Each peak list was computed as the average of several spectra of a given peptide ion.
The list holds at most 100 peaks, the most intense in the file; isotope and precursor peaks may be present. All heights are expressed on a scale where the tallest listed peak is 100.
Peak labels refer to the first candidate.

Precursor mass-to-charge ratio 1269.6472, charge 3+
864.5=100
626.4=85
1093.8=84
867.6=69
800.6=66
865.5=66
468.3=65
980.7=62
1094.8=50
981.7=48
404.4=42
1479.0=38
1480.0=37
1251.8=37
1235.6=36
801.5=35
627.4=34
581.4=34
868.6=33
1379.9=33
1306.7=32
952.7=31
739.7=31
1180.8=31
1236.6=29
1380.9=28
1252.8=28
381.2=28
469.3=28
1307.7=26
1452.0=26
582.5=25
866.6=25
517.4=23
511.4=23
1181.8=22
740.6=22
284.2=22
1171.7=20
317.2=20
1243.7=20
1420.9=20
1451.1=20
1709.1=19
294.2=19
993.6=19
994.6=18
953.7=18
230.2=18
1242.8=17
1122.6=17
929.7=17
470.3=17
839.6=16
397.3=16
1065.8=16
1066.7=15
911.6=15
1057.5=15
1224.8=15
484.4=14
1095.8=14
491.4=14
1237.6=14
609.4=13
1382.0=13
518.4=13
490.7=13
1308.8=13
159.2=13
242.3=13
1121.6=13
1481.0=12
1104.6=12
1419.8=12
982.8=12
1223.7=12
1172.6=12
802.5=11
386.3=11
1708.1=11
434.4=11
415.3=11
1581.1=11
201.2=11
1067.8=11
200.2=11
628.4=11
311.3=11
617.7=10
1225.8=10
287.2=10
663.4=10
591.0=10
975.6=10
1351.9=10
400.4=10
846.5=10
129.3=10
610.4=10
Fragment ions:
159.2: immonium W
242.3: a(2)
294.2: y(2)
381.2: y(3)
434.4: b(8)^2+
468.3: y(4)
469.3: y(4) 13C
511.4: b(5)
581.4: y(5)
591.0: b(11)^2+
626.4: b(6)
627.4: b(6) 13C
739.7: b(7)
839.6: a(8)
846.5: y(7)-H2O
864.5: y(7)
865.5: y(7) 13C
867.6: b(8)
868.6: b(8) 13C
952.7: a(9)
975.6: y(8)-H2O
980.7: b(9)
981.7: b(9) 13C
993.6: y(8)
1065.8: a(10)
1093.8: b(10)
1094.8: b(10) 13C
1104.6: y(9)-NH3
1121.6: y(9)
1180.8: b(11)
1181.8: b(11) 13C
1235.6: y(10)
1236.6: y(10) 13C
1306.7: y(11)
1307.7: y(11) 13C
1351.9: a(13)
1379.9: b(13)
1380.9: b(13) 13C
1419.8: y(12)
1479.0: b(14)
1480.0: b(14) 13C
1708.1: b(16)
Possible identities:
1. RLAGIDLQILSAQVTQSTDFTELANQEPWLSSM[Oxidation]K (99%)
Calculated monoisotopic mass: 3805.9197 Da; Share of listed intensity explained: 58%; Bonds covered: 20 of 33

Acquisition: Sample from Zea mays. Ion dissociation was performed by HCD. The fragment scans are low resolution (about ±0.5 m/z).